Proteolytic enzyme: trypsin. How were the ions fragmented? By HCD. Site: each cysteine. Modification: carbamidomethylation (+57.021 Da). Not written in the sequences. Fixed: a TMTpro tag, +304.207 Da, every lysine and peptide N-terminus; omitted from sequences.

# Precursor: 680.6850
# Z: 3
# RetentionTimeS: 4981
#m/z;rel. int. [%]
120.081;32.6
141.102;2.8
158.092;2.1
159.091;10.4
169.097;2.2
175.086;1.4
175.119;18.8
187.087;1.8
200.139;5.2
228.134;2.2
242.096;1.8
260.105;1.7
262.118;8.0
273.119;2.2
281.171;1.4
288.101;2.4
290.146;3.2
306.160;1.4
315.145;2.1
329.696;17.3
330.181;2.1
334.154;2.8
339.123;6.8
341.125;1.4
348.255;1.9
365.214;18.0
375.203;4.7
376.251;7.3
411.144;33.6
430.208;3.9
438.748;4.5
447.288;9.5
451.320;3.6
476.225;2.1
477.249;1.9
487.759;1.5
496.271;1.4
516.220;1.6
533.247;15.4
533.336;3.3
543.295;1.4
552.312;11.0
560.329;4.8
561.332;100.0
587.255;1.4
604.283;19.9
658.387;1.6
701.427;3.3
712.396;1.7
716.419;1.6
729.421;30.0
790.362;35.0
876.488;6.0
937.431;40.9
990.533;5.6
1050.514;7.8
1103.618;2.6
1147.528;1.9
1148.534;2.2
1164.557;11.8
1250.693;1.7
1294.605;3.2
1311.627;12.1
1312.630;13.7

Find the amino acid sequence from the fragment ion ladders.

The precursor has m/z 680.6850 and charge 3+, which gives a neutral mass of 2039.033 Da.

From the C-terminus, the y series, with water plus one proton (19.018) as its origin:
y1 175.119: +156.101 = R
y2 290.146: +115.027 = D
y3 476.225: +186.079 = W
y4 533.247: +57.022 = G
y5 604.283: +71.036 = A
y6 790.362: +186.079 = W
y7 937.431: +147.069 = F
y8 1050.514: +113.083 = L/I
y9 1164.557: +114.043 = N
y10 1311.627: +147.070 = F
MH+ exceeds the last y ion by 728.41, corresponding to a gap, not read here

The b ladder begins at 1.007 (a proton) and is read from the N-terminus:
b1 376.251: +375.244 = A with the terminal +304.21
b2 447.288: +71.037 = A
b3 561.332: +114.044 = N
b4 658.387: +97.055 = P
b5 729.421: +71.034 = A
b6 876.488: +147.067 = F
b7 990.533: +114.045 = N
b8 1103.618: +113.085 = L/I
b9 1250.693: +147.075 = F

AANPAFNLFWAGWDR, calculated mass 2039.034 Da, is the peptide that was matched. The mass differences alone cannot distinguish L from I.

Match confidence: very high, 99%
Assigned peaks:
561.332  b3
937.431  y7
790.362  y6
120.081  imm F
729.421  b5
604.283  y5
175.119  y1
533.247  y4
1312.630  y10 13C
1311.627  y10
1164.557  y9
159.091  imm W
447.288  b2
262.118  internal FN
1050.514  y8
376.251  b1
876.488  b6
990.533  b7
200.139  internal NL-28
375.203  internal FNL
430.208  internal NPAF
533.336  a3
701.427  a5
1294.605  y10-17
290.146  y2
334.154  internal FW
141.102  internal PA-28
1103.618  b8
228.134  internal NL
169.097  internal PA
1148.534  y9-17 13C
273.119  y2-17
158.092  y1-17
476.225  y3
315.145  internal WAG
348.255  a1
1147.528  y9-17
712.396  b5-17
1250.693  b9
658.387  b4
516.220  y4-17
306.160  internal FW-28
587.255  y5-17
543.295  internal PAFNL